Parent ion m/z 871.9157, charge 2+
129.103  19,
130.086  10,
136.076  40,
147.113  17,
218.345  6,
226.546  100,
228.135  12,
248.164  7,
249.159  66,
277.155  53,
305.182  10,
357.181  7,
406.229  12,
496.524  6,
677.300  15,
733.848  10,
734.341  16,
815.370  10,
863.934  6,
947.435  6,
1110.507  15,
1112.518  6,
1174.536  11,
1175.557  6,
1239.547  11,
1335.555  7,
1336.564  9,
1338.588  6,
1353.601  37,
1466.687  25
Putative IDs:
1. LYINEYNIEYTGTK, carrying a sodium ion in place of a proton (+21.982 Da) at an undetermined site	probable, 90%
Precursor neutral mass: 1741.817 Da
Assignments: 129.103: y1-H2O, 130.086: y1-NH3, 136.076: Y immonium, 147.113: y1, 228.135: int(IN), 248.164: y2, 249.159: a2, 277.155: b2, 305.182: y3, 406.229: y4, 677.300: y11^2, 733.848: y12^2, 815.370: y13^2, 947.435: y8, 1110.507: y9, 1174.536: b9, 1239.547: y10, 1336.564: y11-NH3, 1353.601: y11, 1466.687: y12

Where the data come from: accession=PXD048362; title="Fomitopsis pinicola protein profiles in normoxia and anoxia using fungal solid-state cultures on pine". The sample derives from Fomitopsis pinicola. Enzyme used for proteolysis: trypsin. Instrument for these spectra: Orbitrap Exploris 480.